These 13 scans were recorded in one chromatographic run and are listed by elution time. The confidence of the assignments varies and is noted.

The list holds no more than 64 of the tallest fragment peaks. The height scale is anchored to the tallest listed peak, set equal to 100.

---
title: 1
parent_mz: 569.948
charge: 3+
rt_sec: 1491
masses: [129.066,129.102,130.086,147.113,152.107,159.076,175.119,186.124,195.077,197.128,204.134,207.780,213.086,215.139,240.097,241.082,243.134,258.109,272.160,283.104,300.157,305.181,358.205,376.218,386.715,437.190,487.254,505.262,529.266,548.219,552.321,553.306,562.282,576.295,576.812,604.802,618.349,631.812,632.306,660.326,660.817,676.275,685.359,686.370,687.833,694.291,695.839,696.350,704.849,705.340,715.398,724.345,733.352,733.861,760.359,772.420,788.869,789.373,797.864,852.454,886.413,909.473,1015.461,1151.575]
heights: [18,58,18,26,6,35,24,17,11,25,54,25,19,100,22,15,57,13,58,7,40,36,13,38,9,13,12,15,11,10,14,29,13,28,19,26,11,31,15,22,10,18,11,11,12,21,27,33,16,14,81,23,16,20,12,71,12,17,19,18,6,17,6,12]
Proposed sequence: LEEQGNQH[Carbamidomethyl]PIEATGK [40%]; LEE[Carbamidomethyl]QGNQHPIEATGK [20%]; another sequence or form [40%]
Peak identities under the best match: 215.139 (a2); 715.398 (y7); 129.102 (y1-H2O); 243.134 (b2); 204.134 (y2); 376.218 (y4); 305.181 (y3); 159.076 (int TG); 576.295 (y10 2+); 604.802 (y11 2+); 147.113 (y1); 724.345 (y13-H2O 2+); 240.097 (int EQ-H2O); 660.326 (y12-NH3 2+); 733.861 (y13 2+ M+1); 797.864 (y14 2+); 130.086 (y1-NH3); 789.373 (y14-NH3 2+); 186.124 (y2-H2O); 909.473 (y8); 733.352 (y13 2+); 505.262 (y5); 258.109 (int EQ); 358.205 (y7 2+); 437.190 (int NQH[Carbamidomethyl]); 1151.575 (y10); 788.869 (y14-H2O 2+); 487.254 (y5-H2O); 618.349 (y6)

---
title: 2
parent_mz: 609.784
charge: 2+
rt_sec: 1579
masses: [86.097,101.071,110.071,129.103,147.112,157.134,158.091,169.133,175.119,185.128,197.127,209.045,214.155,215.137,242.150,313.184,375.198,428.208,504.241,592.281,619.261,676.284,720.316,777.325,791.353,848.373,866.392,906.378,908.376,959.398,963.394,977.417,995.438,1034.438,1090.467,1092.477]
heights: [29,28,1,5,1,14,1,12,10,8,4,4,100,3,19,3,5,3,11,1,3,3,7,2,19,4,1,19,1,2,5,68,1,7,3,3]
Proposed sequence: [Carbamidomethyl]-AIADATDEAER [55%]; another sequence or form [45%]
Peak identities: 214.155 (a2); 977.417 (y9); 86.097 (immonium L/I); 101.071 (a1); 906.378 (y8); 791.353 (y7); 242.150 (b2); 157.134 (int IA-CO); 504.241 (y4); 175.119 (y1); 185.128 (int IA); 720.316 (y6); 375.198 (y3); 619.261 (y5); 313.184 (b3); 959.398 (y9-H2O); 158.091 (y1-NH3)

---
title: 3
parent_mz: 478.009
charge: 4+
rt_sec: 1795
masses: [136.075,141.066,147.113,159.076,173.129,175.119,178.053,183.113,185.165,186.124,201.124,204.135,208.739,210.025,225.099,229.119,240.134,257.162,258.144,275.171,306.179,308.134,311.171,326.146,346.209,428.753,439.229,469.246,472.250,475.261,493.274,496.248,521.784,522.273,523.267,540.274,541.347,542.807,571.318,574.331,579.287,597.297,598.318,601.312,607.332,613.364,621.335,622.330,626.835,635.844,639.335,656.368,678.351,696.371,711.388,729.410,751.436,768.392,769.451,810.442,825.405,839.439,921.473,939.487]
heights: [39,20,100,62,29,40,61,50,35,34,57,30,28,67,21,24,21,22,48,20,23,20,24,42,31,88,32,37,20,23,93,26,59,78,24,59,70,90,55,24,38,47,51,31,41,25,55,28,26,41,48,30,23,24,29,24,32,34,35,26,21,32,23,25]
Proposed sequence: TSHITVE[Carbamidomethyl]VESRPAVAQK [35%]; TSHITVEVE[Carbamidomethyl]SRPAVAQK [25%]; another sequence or form [40%]
Peak identities under the best match: 147.113 (y1); 493.274 (y9 2+); 542.807 (y10 2+); 428.753 (y8 2+); 522.273 (b5-H2O); 540.274 (b5); 621.335 (b6-H2O); 258.144 (y2-NH3); 326.146 (b3); 635.844 (y11 2+); 439.229 (b4); 346.209 (y3); 626.835 (y11-H2O 2+); 613.364 (y6); 311.171 (b6-H2O 2+); 257.162 (y7 3+); 825.405 (b7); 275.171 (y2); 472.250 (int VESR); 308.134 (b3-H2O)

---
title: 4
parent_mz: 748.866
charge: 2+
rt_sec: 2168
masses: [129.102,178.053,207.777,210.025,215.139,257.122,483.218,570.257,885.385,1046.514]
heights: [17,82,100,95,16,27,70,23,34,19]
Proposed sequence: LEQQIDSLSPETH [90%]
PTMs: none | Bond coverage: 4 of 12 | Protein match: Polyribonucleotide nucleotidyltransferase (pnp, A0A9R0UBP2) | Termini: one end was not made by the enzyme
Peak identities: 483.218 (y4); 885.385 (y8); 257.122 (y2); 570.257 (y5); 215.139 (a2)

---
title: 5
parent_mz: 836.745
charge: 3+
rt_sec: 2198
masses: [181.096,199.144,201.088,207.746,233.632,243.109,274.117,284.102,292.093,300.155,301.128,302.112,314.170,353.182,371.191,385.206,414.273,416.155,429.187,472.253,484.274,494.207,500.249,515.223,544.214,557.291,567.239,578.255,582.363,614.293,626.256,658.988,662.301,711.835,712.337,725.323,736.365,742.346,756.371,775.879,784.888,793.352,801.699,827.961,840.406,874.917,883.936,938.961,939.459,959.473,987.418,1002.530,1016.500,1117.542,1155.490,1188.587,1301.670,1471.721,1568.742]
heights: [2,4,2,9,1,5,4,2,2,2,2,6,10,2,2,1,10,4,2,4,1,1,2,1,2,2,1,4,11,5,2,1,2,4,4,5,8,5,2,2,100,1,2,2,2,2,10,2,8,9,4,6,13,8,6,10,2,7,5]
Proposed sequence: VVDWNQPTPPGGEEPEH[Carbamidomethyl]PAPAVK [25%]; VVDWNQPTPPGGEEPE[Carbamidomethyl]HPAPAVK [15%]; another sequence or form [60%]
Peak identities under the best match: 784.888 (y15 2+); 582.363 (y6); 314.170 (b3); 883.936 (y17 2+); 414.273 (y4); 1117.542 (b10-NH3); 939.459 (y18-NH3 2+); 736.365 (y14 2+); 1471.721 (y14); 302.112 (int DW); 1002.530 (y9); 243.109 (int NQ); 742.346 (b6); 614.293 (b5); 1568.742 (y15); 725.323 (b6-NH3); 416.155 (int DWN); 472.253 (a4); 274.117 (int DW-CO); 199.144 (b2); 544.214 (int DWNQ); 500.249 (b4); 353.182 (int TPPG); 938.961 (y18-H2O 2+); 874.917 (y17-H2O 2+); 775.879 (y15-H2O 2+); 429.187 (int WNQ); 301.128 (int WN); 557.291 (y10-H2O 2+); 567.239 (int PPGGEE); 515.223 (int VDWN)

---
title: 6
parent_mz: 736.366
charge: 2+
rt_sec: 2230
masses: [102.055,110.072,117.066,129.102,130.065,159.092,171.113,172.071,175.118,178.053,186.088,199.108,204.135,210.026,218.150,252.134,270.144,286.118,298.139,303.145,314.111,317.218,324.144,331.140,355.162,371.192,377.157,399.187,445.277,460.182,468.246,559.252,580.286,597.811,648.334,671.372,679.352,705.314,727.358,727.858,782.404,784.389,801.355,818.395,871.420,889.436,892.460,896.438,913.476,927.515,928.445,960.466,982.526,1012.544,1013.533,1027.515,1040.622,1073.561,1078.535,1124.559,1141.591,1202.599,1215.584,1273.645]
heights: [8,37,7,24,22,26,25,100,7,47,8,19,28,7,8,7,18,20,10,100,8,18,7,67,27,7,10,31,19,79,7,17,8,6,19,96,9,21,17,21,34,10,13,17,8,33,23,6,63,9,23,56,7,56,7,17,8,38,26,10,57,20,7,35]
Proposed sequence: [Carbamidomethyl]-SWEVNQPEQLGK [50%]; another sequence or form [50%]
Peak identities: 303.145 (a2); 671.372 (y6); 460.182 (b3); 331.140 (b2); 913.476 (y8); 1141.591 (y10); 1012.544 (y9); 782.404 (y7-NH3); 204.135 (y2); 355.162 (int QPE); 159.092 (immonium W); 171.113 (int LG); 129.102 (y1-H2O); 727.858 (precursor-H2O 2+ M+1); 445.277 (y4); 317.218 (y3); 559.252 (b4); 727.358 (precursor-H2O 2+); 801.355 (b6); 1124.559 (y10-NH3); 102.055 (immonium E); 371.192 (int EQL); 117.066 (a1); 468.246 (int PEQL)

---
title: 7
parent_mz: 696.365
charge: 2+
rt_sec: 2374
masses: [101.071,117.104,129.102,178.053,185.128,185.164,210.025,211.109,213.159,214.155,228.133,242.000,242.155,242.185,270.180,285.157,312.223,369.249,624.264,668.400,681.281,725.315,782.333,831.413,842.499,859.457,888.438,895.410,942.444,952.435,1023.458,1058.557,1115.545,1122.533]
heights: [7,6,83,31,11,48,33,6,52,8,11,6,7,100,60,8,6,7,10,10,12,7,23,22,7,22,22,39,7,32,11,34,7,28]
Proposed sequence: [Carbamidomethyl]-VIVQGLTGSEGM[Oxidation]K [40%]; VIVQGLTGSE[Carbamidomethyl]GM[Oxidation]K [30%]; another sequence or form [30%]
Peak identities under the best match: 242.185 (a2); 129.102 (a1); 270.180 (b2); 213.159 (int IV); 185.164 (int IV-CO); 895.410 (y9); 1122.533 (y11); 831.413 (y9-CH4SO); 228.133 (int VQ); 1023.458 (y10); 624.264 (y6); 285.157 (int VQG); 369.249 (b3); 725.315 (y7); 101.071 (immonium Q)

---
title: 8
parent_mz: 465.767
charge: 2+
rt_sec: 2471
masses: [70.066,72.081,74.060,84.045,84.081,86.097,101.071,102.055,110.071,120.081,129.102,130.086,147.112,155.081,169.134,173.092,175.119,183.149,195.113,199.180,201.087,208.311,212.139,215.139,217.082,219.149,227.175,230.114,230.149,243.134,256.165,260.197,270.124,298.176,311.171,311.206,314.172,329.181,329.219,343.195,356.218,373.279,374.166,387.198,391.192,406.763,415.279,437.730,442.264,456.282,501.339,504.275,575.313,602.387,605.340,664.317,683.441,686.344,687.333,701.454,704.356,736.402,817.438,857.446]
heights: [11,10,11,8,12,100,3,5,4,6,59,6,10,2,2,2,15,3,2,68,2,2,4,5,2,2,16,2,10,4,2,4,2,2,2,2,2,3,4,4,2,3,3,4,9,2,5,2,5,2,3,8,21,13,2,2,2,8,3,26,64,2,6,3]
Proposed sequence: LIEALSER [99%]
PTMs: none | Bond coverage: 6 of 7 | Termini: one end was not made by the enzyme
Peak identities: 86.097 (immonium L/I); 199.180 (a2); 704.356 (y6); 575.313 (y5); 227.175 (b2); 175.119 (y1); 391.192 (y3); 504.275 (y4); 84.045 (immonium E-H2O); 686.344 (y6-H2O); 817.438 (y7); 102.055 (immonium E); 215.139 (int IE-CO); 243.134 (int IE); 374.166 (y3-NH3); 687.333 (y6-NH3); 201.087 (int EA); 356.218 (b3); 314.172 (int IEA); 173.092 (int EA-CO); 217.082 (int SE)

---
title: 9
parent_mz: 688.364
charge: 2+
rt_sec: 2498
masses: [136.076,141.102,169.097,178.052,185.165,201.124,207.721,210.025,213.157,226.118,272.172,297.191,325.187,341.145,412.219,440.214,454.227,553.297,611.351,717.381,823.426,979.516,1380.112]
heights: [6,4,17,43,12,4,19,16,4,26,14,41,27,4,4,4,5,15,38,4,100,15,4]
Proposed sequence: LDPAGVPDLPEPR [85%]; another sequence or form [15%]
PTMs: none | Bond coverage: 5 of 12 | Protein match: Glutamate dehydrogenase (RAM_35035, A0A9R0UC81)
Peak identities: 823.426 (y7); 611.351 (y5); 325.187 (int PAGV); 226.118 (int PAG); 169.097 (int PA); 553.297 (b6); 979.516 (y9); 272.172 (y2); 454.227 (b5); 141.102 (int PA-CO); 341.145 (int DPAG); 201.124 (a2); 412.219 (y7 2+)

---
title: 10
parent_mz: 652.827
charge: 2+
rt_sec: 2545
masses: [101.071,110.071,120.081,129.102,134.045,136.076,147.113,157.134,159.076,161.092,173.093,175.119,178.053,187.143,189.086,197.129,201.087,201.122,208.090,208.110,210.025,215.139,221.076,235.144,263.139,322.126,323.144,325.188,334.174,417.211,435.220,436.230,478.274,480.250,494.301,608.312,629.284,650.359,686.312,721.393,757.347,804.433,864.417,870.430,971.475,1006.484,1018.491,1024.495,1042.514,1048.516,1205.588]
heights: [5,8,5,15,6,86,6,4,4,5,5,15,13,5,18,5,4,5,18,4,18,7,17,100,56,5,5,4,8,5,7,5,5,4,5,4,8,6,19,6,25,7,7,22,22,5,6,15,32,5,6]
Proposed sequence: VYATIAGHGITSD [99%]
PTMs: none | Bond coverage: 11 of 12 | Protein match: 3-oxoacyl-(Acyl carrier protein) synthase II (RAM_10670, A0A9R0NTZ9) | Termini: one end was not made by the enzyme
Peak identities: 235.144 (a2); 136.076 (immonium Y); 263.139 (b2); 1042.514 (y11); 757.347 (y8); 971.475 (y10); 870.430 (b9); 686.312 (y7); 189.086 (int TS); 221.076 (y2); 1024.495 (y11-H2O); 334.174 (b3); 110.071 (immonium H); 629.284 (y6); 215.139 (int TI); 435.220 (b4); 134.045 (y1); 1205.588 (y12); 322.126 (y3); 417.211 (b4-H2O); 197.129 (int TI-H2O); 323.144 (int AGHG); 161.092 (int TS-CO); 173.093 (int AT); 187.143 (int TI-CO)

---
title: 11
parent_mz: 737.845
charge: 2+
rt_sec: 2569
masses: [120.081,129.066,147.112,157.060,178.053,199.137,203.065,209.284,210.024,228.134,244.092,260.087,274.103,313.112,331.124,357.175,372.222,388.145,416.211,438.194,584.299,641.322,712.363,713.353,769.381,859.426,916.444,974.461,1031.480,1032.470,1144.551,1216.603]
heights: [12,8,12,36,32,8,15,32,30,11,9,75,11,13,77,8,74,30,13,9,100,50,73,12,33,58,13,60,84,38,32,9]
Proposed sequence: SD[Carbamidomethyl]AGIDFGAPDGPAK [45%]; [Carbamidomethyl]-SDAGIDFGAPDGPAK [15%]; SDAGIDFGAPD[Carbamidomethyl]GPAK [5%]; another sequence or form [35%]
Peak identities under the best match: 584.299 (y6); 331.124 (b3); 260.087 (b2); 372.222 (y4); 712.363 (y8); 974.461 (y10); 859.426 (y9); 1144.551 (y12); 388.145 (b4); 313.112 (b3-H2O); 147.112 (y1); 120.081 (immonium F); 244.092 (int D[Carbamidomethyl]A); 438.194 (int PDGPA); 357.175 (int AGID); 129.066 (int AG)

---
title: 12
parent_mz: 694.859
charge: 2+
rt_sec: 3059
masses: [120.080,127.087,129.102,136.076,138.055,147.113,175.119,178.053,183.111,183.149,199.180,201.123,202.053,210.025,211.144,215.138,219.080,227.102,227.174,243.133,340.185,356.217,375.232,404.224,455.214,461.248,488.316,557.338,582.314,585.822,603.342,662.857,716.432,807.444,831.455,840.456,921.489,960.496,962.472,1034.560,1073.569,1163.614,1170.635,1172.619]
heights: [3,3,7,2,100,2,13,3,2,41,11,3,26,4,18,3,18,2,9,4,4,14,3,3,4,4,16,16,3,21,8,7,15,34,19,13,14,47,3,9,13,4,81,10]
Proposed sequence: AM[Oxidation]PIEDLDLTVR [99%]
PTMs: oxidation on M2 | Bond coverage: 9 of 11 | Protein match: DNA-directed RNA polymerase subunit alpha (rpoA, A0A9R0NRB7) | Termini: one end was not made by the enzyme
Peak identities: 1170.635 (y10); 960.496 (y8); 585.822 (y10 2+); 831.455 (y7); 219.080 (b2); 488.316 (y4); 716.432 (y6); 175.119 (y1); 1073.569 (y9); 603.342 (y5); 662.857 (precursor-CH4SO 2+); 340.185 (int PIE); 455.214 (int PIED); 375.232 (y3)

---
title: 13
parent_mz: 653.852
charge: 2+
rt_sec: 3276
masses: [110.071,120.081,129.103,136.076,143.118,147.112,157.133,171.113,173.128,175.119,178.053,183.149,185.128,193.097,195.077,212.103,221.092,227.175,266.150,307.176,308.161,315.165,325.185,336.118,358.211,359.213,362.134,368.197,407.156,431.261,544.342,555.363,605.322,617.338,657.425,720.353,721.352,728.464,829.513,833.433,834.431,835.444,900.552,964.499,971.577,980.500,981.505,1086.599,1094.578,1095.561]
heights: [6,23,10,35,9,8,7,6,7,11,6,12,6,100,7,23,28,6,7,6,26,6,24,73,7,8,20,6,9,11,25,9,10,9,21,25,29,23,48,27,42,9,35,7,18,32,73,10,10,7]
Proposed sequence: GYDAATAIINAVK [99%]
PTMs: none | Bond coverage: 9 of 12 | Protein match: Branched-chain amino acid ABC transporter periplasmic protein (RAM_31480, A0A9R0UBG1) | Termini: one end was not made by the enzyme
Peak identities: 193.097 (a2); 336.118 (b3); 829.513 (y8); 136.076 (immonium Y); 900.552 (y9); 221.092 (b2); 544.342 (y5); 728.464 (y7); 657.425 (y6); 971.577 (y10); 431.261 (y4); 129.103 (y1-H2O); 407.156 (b4); 143.118 (int AV-CO); 147.112 (y1); 157.133 (int AI-CO); 185.128 (int AI); 171.113 (int AV); 227.175 (int II); 315.165 (int AATA)

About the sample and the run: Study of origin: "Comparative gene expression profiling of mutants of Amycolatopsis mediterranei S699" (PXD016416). The sample derives from Amycolatopsis mediterranei S699. Experimental condition: material: cells. Cleaved with trypsin. Spectra from Q Exactive.